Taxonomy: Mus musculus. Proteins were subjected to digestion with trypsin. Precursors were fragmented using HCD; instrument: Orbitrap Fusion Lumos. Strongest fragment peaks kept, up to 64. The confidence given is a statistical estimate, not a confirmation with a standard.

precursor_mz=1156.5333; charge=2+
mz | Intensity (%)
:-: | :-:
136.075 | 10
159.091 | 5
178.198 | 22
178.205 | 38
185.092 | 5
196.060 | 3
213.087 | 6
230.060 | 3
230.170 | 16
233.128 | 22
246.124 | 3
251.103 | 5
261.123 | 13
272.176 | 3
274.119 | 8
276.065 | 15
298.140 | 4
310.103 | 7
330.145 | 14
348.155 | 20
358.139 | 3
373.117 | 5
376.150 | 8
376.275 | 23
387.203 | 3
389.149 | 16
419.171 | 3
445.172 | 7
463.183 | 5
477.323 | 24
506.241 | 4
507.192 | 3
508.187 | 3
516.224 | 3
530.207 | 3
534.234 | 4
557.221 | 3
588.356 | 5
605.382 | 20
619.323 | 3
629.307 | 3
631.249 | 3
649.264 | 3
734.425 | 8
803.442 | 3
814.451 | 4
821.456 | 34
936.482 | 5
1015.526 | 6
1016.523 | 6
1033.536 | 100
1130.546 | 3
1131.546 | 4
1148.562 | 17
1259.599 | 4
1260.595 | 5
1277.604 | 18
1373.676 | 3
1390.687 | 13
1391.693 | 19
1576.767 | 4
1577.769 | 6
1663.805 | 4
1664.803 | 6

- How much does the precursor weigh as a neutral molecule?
  2311.052 Da, the result of (m/z minus 1.00728) times 2.

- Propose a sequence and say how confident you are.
  * IC(+57.02)DPYSWLEDPDSEQTK(+229.16): 99%

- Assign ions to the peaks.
    376.275 y1
  477.323 y2
  605.382 y3
  734.425 y4
  821.456 y5
  936.482 y6
  1033.536 y7
  1148.562 y8
  1277.604 y9
  1390.687 y10
  1576.767 y11
  1663.805 y12
  274.119 b2
  389.149 b3
  649.264 b5
  588.356 y3-NH3
  803.442 y5-H2O
  1015.526 y7-H2O
  1130.546 y8-H2O
  1131.546 y8-NH3
  1259.599 y9-H2O
  631.249 b5-H2O
  246.124 a2
  185.092 internal DP-CO
  213.087 internal DP
  233.128 internal PY-CO
  251.103 internal YS
  261.123 internal PY
  276.065 internal C(+57.02)D
  330.145 internal PYS-H2O
  348.155 internal PYS
  373.117 internal C(+57.02)DP
  376.150 internal DPY
  387.203 internal SWL
  463.183 internal DPYS
  534.234 internal PYSW
  557.221 internal PDSEQ
  136.075 imm Y
  159.091 imm W
  230.170 cleaved tag
  1016.523 y7-H2O isotope
  1260.595 y9-H2O isotope
  1391.693 y10 isotope
  1577.769 y11 isotope
  1664.803 y12 isotope

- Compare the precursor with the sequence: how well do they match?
  The theoretical m/z is 1156.5331, which gives an error of +0.1 ppm.